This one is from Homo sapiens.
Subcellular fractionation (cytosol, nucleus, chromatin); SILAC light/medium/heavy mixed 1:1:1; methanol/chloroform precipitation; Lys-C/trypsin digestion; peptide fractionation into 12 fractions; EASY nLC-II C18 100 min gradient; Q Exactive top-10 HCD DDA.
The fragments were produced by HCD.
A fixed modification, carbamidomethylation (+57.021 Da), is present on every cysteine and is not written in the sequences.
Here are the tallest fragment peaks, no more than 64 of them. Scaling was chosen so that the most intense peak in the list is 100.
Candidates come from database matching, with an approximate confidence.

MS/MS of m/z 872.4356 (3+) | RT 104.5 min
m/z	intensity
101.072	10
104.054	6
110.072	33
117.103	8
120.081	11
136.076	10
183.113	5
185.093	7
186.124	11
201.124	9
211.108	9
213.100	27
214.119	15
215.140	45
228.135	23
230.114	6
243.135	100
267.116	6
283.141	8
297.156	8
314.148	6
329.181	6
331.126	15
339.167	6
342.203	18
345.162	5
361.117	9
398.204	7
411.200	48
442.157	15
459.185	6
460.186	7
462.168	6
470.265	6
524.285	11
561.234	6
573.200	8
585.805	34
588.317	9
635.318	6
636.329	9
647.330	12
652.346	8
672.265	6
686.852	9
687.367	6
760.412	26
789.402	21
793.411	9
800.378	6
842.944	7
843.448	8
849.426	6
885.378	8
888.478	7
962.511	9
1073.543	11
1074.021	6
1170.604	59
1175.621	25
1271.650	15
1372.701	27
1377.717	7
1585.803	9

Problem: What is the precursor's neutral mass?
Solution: Computed: 2614.285 Da. Method: (m/z − 1.00728) × 3.

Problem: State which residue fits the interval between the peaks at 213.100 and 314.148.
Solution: Subtraction gives 101.048, which matches the residue mass of threonine (T) (101.048).

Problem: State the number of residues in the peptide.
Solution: Residue count: 24.

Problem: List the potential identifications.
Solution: IEVQTNDMVNVTTPGQVHQIPTHG
ID confidence: 99%

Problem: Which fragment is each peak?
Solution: 213.10 -> y2, 314.15 -> y3, 411.20 -> y4, 524.29 -> y5, 652.35 -> y6, 789.40 -> y7, 888.48 -> y8, 1073.54 -> y10, 1170.60 -> y11, 585.81 -> y11²⁺, 1271.65 -> y12, 636.33 -> y12²⁺, 1372.70 -> y13, 686.85 -> y13²⁺, 1585.80 -> y15, 793.41 -> y15²⁺, 842.94 -> y16²⁺, 243.14 -> b2, 342.20 -> b3, 470.27 -> b4, 800.38 -> b7, 635.32 -> y6-NH3, 215.14 -> a2, 183.11 -> int. VT-H2O, 186.12 -> int. VN-CO, 201.12 -> int. VT, 214.12 -> int. VN, 228.14 -> int. VQ, 230.11 -> int. QT, 283.14 -> int. PGQ, 329.18 -> int. VQT, 331.13 -> int. TND, 345.16 -> int. MVN, 361.12 -> int. NDM, 459.19 -> int. QTND, 460.19 -> int. NDMV, 462.17 -> int. TNDM, 647.33 -> int. PGQVHQ, 101.07 -> immonium Q, 104.05 -> immonium M, 110.07 -> immonium H, 843.45 -> y16²⁺ 13C

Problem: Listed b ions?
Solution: b2, b3, b4 and b7.

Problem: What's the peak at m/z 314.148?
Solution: m/z 314.148 corresponds to y3, i.e. the last 3 residues (THG), charge 1+.

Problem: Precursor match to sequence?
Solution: A theoretical m/z of 872.4343 puts the error at +1.5 ppm.